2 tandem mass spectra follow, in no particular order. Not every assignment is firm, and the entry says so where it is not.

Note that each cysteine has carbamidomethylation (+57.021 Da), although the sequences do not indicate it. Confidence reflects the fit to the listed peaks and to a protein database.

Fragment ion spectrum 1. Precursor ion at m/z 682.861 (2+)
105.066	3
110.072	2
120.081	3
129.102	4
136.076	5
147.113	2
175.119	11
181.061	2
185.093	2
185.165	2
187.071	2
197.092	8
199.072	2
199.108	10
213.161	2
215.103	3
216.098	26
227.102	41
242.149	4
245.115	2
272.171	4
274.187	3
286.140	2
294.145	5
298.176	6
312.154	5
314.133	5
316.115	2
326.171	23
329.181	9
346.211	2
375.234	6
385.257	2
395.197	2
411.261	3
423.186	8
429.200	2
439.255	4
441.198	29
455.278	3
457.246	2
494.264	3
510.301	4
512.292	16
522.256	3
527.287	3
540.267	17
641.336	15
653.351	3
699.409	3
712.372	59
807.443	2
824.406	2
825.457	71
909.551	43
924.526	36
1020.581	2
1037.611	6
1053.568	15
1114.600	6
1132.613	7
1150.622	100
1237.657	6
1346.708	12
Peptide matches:
* (fo)-VSPEVIAEHTVR (moderate)
* VS(fo)PEVIAEHTVR (very low)
Localization is not certain.
Explained peaks, assuming the first: 175.119 y1 | 274.187 y2 | 375.234 y3 | 512.292 y4 | 641.336 y5 | 712.372 y6 | 825.457 y7 | 924.526 y8 | 1053.568 y9 | 527.287 y9^2 | 1150.622 y10 | 1237.657 y11 | 215.103 b2 | 312.154 b3 | 441.198 b4 | 540.267 b5 | 653.351 b6 | 807.443 y7-H2O | 1132.613 y10-H2O | 197.092 b2-H2O | 294.145 b3-H2O | 423.186 b4-H2O | 522.256 b5-H2O | 185.093 internal SP | 185.165 internal VI-CO | 199.108 internal PE-CO | 213.161 internal VI | 227.102 internal PE | 314.133 internal SPE | 326.171 internal PEV | 439.255 internal PEVI | 110.072 Imm-H

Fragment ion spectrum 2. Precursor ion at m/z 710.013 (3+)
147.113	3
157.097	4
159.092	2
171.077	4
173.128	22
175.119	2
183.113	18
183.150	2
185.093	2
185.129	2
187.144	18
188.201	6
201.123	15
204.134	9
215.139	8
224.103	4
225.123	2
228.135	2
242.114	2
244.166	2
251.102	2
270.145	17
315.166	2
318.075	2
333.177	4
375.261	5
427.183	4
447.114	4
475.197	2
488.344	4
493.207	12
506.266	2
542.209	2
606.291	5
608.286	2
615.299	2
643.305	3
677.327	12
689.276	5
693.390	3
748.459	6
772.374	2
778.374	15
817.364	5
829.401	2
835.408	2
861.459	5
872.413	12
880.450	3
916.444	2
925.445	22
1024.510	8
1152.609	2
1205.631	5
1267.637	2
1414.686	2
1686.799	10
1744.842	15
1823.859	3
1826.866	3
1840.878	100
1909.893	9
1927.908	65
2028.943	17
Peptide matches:
* VTSPGE(me)EFDKVFTAICEGK (moderate)
* VTSPGEE(me)FDKVFTAICEGK (very low)
Localization is not certain.
Explained peaks, assuming the first: 147.113 y1 | 204.134 y2 | 333.177 y3 | 493.207 y4 | 606.291 y5 | 677.327 y6 | 778.374 y7 | 925.445 y8 | 1024.510 y9 | 1152.609 y10 | 1267.637 y11 | 772.374 y13^2 | 1686.799 y14 | 872.413 y15^2 | 1840.878 y16 | 1927.908 y17 | 643.305 y17^3 | 2028.943 y18 | 201.123 b2 | 315.166 y3-H2O | 475.197 y4-H2O | 1823.859 y16-NH3 | 1909.893 y17-H2O | 183.113 b2-H2O | 270.145 b3-H2O | 173.128 a2 | 157.097 internal SP-CO | 185.093 internal SP | 185.129 internal AI | 224.103 internal SPG-H2O | 242.114 internal SPG | 427.183 internal PGE(me)E | 689.276 internal PGE(me)EFD

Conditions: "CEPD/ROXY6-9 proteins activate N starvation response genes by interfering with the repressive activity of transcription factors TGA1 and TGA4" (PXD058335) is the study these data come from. In terms of species, the sample is from Arabidopsis thaliana. Proximity labeling (TurboID) was used to identify proteins near the glutaredoxin-like protein ROXY9/CEPD in Arabidopsis roots, to understand how CEPDs activate nitrogen starvation response genes through TGA1/TGA4 transcription factors. Roots from UBQ10:HA2-TurboID-ROXY9 lines (cepd quadruple mutant background) and a UBQ10:HA2-TurboID control line, grown under full-nutrition or full-to-low nitrogen transfer regimes, were biotin-labeled in 4 independent experiments. Roots labeled with 150 µM biotin for 1 h; streptavidin bead enrichment of biotinylated proteins, SDS-PAGE in-gel trypsin digest, C18 StageTip cleanup; nanoLC-MS/MS on Q Exactive HF, DDA top10 HCD. The protease here was trypsin. What were the spectra measured on? Q Exactive HF. The peak lists were processed by MaxQuant, which moves fragments of known charge to their 1+ m/z.